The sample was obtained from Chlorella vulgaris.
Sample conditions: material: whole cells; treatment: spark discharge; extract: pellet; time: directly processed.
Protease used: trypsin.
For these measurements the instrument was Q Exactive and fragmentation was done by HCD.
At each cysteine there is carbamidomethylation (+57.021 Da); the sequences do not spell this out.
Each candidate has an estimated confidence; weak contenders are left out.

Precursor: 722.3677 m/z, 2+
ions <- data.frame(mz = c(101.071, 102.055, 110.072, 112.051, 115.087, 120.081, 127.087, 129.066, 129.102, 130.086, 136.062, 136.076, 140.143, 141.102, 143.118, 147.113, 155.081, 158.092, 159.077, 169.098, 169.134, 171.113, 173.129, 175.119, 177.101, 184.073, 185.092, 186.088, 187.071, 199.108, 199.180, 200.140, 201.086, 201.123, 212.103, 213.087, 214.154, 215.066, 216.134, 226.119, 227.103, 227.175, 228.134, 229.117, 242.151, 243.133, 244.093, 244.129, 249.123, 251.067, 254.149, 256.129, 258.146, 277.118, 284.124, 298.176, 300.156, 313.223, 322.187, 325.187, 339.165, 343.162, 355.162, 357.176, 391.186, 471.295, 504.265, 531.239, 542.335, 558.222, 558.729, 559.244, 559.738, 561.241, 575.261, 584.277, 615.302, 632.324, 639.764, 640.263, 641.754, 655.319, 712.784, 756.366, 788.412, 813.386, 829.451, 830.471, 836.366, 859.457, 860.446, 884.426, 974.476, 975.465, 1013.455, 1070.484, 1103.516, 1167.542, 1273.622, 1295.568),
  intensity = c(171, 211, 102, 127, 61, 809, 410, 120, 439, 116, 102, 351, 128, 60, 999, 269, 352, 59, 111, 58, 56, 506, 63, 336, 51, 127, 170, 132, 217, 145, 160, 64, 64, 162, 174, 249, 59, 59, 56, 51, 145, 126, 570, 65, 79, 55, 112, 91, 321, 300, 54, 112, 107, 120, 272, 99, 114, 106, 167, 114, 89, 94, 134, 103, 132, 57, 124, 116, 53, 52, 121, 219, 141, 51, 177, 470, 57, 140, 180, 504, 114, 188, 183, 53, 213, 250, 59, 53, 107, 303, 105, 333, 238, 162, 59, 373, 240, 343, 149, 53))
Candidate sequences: {"GIGLEDAGVQLDEK": "99%"}
Theoretical neutral mass: 1442.7253 Da
Mass error: -3.1 ppm
Order not fixed by the main ion series: G1-I2, G8-V9, D12-E13
Ions assigned: Q immonium = 101.071; E immonium = 102.055; y1-H2O+ = 129.102; y1-NH3+ = 130.086; a2+ = 143.118; y1+ = 147.113; b2+ = 171.113; a3+ = 200.140; b3+ = 228.134; internal-DAG = 244.093; y2-H2O+ = 258.146; internal-GLE = 300.156; internal-DAGV = 343.162; internal-QLD = 357.176; y3+ = 391.186; y4+ = 504.265; y5-NH3+ = 615.302; y5+ = 632.324; y7+ = 788.412; y8+ = 859.457; y9+ = 974.476; y10+ = 1103.516; y12+ = 1273.622
Likely co-fragmented peptide: FEPGEAGTGFEFR (2+), giving y1+ = 175.119; b2+ = 277.118; y2+ = 322.187; y5+ = 655.319; y6+ = 756.366; y7+ = 813.386; y8+ = 884.426; y10+ = 1070.484; y11+ = 1167.542